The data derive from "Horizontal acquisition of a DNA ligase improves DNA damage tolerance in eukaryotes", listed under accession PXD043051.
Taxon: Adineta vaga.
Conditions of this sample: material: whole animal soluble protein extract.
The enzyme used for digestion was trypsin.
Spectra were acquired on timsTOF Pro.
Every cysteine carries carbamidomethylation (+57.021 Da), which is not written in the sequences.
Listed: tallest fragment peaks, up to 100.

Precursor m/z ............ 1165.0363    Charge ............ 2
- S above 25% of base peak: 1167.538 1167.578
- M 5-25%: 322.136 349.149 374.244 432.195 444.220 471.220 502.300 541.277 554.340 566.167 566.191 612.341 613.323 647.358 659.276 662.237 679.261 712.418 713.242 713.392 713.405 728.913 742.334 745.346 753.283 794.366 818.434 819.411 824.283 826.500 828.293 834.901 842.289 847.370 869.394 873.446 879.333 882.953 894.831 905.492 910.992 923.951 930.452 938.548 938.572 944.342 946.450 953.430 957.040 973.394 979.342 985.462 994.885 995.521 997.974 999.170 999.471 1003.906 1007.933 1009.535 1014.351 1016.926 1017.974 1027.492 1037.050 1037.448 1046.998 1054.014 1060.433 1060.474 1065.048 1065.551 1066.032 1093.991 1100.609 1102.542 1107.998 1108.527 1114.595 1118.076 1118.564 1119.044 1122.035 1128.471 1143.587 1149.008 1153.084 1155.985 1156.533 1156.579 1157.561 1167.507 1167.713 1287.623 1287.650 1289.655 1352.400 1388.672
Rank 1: DGYDDFETADDFLLNKPTPR
How sure: 90%
PTMs: none; Calculated mass: 2328.0546 Da; Precursor mass error: +1.5 ppm; Explained intensity: 9%; Cleavages seen: 6 of 19; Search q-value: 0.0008; Order taken from the database: D1-D5, T8-A9, D10-F12, N15-R20
Labelled peaks:
mz,ion
712.418,y6+
938.572,y8+
566.167,b5+
713.242,b6+
842.289,b7+
1014.351,b9+
873.446,y15-H2O++
824.283,b7-H2O+
1156.533,parent-NH3++